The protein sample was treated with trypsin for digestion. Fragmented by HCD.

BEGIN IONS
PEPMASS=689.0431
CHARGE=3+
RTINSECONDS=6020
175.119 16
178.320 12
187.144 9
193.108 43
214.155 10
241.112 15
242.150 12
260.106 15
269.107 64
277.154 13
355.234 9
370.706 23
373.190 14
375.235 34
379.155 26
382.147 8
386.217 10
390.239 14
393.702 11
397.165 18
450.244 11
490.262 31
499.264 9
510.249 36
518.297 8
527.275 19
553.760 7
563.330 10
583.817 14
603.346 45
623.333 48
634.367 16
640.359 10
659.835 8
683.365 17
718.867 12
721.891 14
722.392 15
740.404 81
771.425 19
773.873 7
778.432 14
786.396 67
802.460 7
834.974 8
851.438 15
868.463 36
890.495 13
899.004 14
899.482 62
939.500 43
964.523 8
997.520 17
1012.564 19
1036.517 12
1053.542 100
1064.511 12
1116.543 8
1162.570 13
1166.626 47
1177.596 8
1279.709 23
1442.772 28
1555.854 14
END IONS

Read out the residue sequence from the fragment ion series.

From precursor m/z 689.0431 and charge 3+, the neutral mass comes to 2064.107 Da.

y series read C-terminus first; origin at water plus a proton (19.018):
y1 175.119: +156.101 = R
y3 375.235: +200.116 = a gap, perhaps L/I + S, or T + V
y4 490.262: +115.027 = D
y5 603.346: +113.084 = L/I
y6 740.404: +137.058 = H
y7 868.463: +128.059 = Q
y8 939.500: +71.037 = A
y9 1053.542: +114.042 = N
y10 1166.626: +113.084 = L/I
y11 1279.709: +113.083 = L/I
y12 1442.772: +163.063 = Y
y13 1555.854: +113.082 = L/I
From the end of the y ladder to the whole peptide (MH+): 509.26 = unidentified residues

b series, N-terminal residue first, counted from a proton (1.007):
b2 269.107: +268.100 = a gap, perhaps H + M
b3 397.165: +128.058 = Q
b4 510.249: +113.084 = L/I
b5 623.333: +113.084 = L/I
b6 786.396: +163.063 = Y
b7 899.482: +113.086 = L/I
b8 1012.564: +113.082 = L/I

What the steps support is [gap 268.100]QLLYLLNAQHLD[gap 200.116]R; they leave the rest open. Each L may be isoleucine.

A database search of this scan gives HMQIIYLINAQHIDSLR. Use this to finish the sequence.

268.100 = HM (calculated 268.099)
200.116 = SL (calculated 200.116)
The whole peptide comes to 2064.094 Da, against 2064.107 measured.

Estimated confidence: high, 90%
Fragment matches: 1053.542 y9 | 740.404 y6 | 786.396 b6 | 269.107 b2 | 899.482 b7 | 623.333 b5 | 1166.626 y10 | 603.346 y5 | 939.500 y8 | 868.463 y7 | 510.249 b4 | 375.235 y3 | 490.262 y4 | 1442.772 y12 | 379.155 b3-H2O | 1279.709 y11 | 370.706 y6^2 | 527.275 y9^2 | 1012.564 b8 | 397.165 b3 | 683.365 parent-NH3^3 | 175.119 y1 | 260.106 int MQ | 722.392 y6-H2O | 241.112 a2 | 851.438 y7-NH3 | 583.817 y10^2 | 778.432 y13^2 | 1555.854 y13 | 390.239 int IIY | 899.004 y15^2 | 373.190 int MQI | 721.891 y12^2 | 890.495 y15-NH3^2 | 277.154 int IY | 1036.517 y9-NH3 | 242.150 int QI | 393.702 b6^2 | 450.244 b7^2 | 214.155 int QI-CO | 640.359 y11^2 | 355.234 int QII | 518.297 int QIIY | 834.974 y14^2 | 964.523 y16^2